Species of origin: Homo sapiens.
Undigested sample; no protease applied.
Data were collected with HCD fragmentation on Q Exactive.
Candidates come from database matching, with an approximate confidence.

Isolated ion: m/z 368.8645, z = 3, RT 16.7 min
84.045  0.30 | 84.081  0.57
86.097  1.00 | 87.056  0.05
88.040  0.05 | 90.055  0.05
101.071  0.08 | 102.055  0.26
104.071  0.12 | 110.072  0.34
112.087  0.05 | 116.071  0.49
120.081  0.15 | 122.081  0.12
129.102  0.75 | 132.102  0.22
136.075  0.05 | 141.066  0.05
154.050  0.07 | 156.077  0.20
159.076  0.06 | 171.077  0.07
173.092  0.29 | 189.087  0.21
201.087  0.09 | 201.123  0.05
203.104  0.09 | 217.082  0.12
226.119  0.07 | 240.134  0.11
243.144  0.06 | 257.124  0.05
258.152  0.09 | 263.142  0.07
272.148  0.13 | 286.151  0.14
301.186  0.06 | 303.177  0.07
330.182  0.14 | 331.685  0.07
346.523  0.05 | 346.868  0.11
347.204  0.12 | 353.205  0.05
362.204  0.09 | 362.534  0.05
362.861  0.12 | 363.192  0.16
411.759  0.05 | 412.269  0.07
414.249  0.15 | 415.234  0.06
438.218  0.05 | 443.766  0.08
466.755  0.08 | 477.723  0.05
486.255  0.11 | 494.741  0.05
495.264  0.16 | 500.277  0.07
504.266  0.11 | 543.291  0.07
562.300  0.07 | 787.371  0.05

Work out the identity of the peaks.
imm(E-H2O) 84.045
imm(K-NH3) 84.081
imm(N) 87.056
imm(E) 102.055
imm(R-NH3) 112.087
y1 116.071
imm(F) 120.081
y2 173.092
a2 258.152
b4-H2O++ 263.142
b4++ 272.148
b2 286.151
y3 301.186
parent-H2O+++ 362.861
parent-NH3+++ 363.192
b3 414.249
y4 415.234
b7++ 466.755
b8-H2O++ 486.255
b8++ 495.264
b4 543.291
y5 562.300
b6-NH3 787.371

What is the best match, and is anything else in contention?
REKEFNKGP (prob. 99%)

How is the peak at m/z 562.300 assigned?
mz=562.300; ion=y5; description=the last 5 residues (FNKGP), charge 1+

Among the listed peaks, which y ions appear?
y1, y2, y3, y4 and y5.

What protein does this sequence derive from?
DNA damage-binding protein 1 (DDB1, Q16531), residues 198 to 206.